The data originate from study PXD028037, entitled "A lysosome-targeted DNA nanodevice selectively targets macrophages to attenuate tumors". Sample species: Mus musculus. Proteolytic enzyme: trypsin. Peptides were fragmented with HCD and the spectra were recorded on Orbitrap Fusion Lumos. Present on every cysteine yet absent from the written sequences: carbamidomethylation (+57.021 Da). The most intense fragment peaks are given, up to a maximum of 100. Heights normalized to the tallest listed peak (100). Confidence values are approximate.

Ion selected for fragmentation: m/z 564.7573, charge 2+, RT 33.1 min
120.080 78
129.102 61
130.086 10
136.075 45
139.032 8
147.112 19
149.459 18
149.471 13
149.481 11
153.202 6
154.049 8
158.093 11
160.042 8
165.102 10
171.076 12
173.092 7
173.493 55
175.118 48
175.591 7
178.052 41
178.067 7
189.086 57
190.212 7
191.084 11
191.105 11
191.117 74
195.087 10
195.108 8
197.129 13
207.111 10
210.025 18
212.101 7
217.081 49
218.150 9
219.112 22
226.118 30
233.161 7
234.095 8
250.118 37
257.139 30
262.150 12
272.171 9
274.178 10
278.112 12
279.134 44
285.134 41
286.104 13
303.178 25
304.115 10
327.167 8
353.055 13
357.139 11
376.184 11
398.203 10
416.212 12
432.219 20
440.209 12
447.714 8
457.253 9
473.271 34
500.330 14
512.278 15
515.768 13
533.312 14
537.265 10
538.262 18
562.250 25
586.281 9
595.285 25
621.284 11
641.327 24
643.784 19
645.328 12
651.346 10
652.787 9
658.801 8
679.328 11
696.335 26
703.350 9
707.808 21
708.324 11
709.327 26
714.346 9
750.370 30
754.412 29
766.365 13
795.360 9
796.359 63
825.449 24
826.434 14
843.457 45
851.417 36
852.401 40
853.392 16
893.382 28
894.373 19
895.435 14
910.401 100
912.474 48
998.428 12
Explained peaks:
m/z 910.401: y7
m/z 120.080: Imm-F
m/z 191.117: a2
m/z 796.359: y6
m/z 175.118: y1
m/z 136.075: Imm-Y
m/z 893.382: y7-NH3
m/z 709.327: y5
m/z 303.178: y2
m/z 595.285: y4
m/z 219.112: b2
m/z 432.219: y3
m/z 158.093: y1-NH3
Peptide call: AFNSNYEQR (confidence 0.99)
Modified residues: none
Molecular formula: C48H69N15O17
Error: +0.4 ppm
Explained intensity: 27%
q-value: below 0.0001
Protein: Brefeldin A-inhibited guanine nucleotide-exchange protein 2 (Arfgef2, A2A5R2)
Location: 1634-1642
Neutral mass: 1127.500 Da